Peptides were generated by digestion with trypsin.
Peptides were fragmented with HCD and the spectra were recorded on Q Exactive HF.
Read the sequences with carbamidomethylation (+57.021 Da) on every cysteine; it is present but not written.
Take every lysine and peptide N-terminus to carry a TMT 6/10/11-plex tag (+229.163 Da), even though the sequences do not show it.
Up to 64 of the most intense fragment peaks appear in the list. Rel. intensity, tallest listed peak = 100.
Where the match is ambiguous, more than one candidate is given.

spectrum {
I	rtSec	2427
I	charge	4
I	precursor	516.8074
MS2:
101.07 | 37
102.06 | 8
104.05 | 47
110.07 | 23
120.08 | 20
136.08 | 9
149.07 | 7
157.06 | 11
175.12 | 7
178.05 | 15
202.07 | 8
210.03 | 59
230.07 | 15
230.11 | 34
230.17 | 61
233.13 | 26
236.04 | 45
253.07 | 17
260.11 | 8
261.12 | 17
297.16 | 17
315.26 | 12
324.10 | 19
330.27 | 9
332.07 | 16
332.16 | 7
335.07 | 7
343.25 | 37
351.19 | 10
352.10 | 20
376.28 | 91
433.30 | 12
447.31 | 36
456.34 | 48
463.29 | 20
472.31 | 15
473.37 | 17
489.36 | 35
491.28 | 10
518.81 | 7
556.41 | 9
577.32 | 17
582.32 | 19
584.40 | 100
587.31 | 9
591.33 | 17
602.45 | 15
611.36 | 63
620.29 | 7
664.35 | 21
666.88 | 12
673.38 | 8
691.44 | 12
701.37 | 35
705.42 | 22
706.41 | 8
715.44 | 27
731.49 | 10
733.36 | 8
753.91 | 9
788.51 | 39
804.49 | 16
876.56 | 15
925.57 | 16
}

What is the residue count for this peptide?
Its length is 14 residues.

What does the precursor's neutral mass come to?
It is 2063.200 Da, since (m/z − 1.00728) × 4 gives that value.

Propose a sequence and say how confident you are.
* LLQMQPAQHGEIIK (0.99)

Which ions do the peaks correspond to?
[(101.07, "immonium Q"), (102.06, "immonium E"), (104.05, "immonium M"), (110.07, "immonium H"), (230.17, "cleaved tag"), (260.11, "internal QM"), (297.16, "internal QPA"), (315.26, "a1"), (343.25, "b1"), (376.28, "y1"), (456.34, "b2"), (463.29, "y6²⁺"), (489.36, "y2"), (518.81, "y7-NH3²⁺"), (584.40, "b3"), (602.45, "y3"), (611.36, "y9²⁺"), (666.88, "y10-NH3²⁺"), (715.44, "b4"), (731.49, "y4"), (788.51, "y5"), (925.57, "y6")]

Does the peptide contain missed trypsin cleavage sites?
It has none.

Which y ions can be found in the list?
y1, y2, y3, y4, y5, y6 and y9.